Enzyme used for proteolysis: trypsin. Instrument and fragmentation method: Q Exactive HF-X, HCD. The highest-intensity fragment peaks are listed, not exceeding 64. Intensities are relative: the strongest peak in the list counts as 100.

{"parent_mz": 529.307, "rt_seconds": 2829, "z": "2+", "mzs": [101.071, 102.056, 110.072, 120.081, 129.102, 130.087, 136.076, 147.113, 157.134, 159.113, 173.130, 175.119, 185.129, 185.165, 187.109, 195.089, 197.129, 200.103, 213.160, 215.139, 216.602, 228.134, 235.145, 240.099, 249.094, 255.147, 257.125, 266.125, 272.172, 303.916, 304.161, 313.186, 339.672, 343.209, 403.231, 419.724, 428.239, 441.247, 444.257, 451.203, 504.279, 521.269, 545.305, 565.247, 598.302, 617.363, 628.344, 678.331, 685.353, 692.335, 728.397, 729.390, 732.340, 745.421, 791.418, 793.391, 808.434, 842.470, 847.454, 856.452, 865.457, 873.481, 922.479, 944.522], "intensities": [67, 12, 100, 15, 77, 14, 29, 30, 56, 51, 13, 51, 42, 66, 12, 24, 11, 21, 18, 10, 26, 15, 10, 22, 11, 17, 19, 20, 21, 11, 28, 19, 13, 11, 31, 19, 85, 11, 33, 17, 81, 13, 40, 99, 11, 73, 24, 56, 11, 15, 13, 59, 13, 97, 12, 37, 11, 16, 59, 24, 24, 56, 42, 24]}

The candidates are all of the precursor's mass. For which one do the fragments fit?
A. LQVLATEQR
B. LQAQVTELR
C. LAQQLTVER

C

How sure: near certain
Fragment ions: imm. Q at 101.071, imm. E at 102.056, a2 at 157.134, y1 at 175.119, b2 at 185.129, y2 at 304.161, b3 at 313.186, y3 at 403.231, y7-H2O++ at 428.239, b4 at 441.247, y4 at 504.279, y5 at 617.363, y6-NH3 at 728.397, y6 at 745.421, y7-NH3 at 856.452, y7 at 873.481, y8 at 944.522
Another precursor seems to contribute: HQGQNLLTM(+15.99)TTAPR, 3+, precursor 528.61. Ions: b2 at 266.125, y2 at 272.172, y3 at 343.209, y4 at 444.257, b4 at 451.203, y5 at 545.305, b5 at 565.247, b6 at 678.331, b7 at 791.418, y7 at 793.391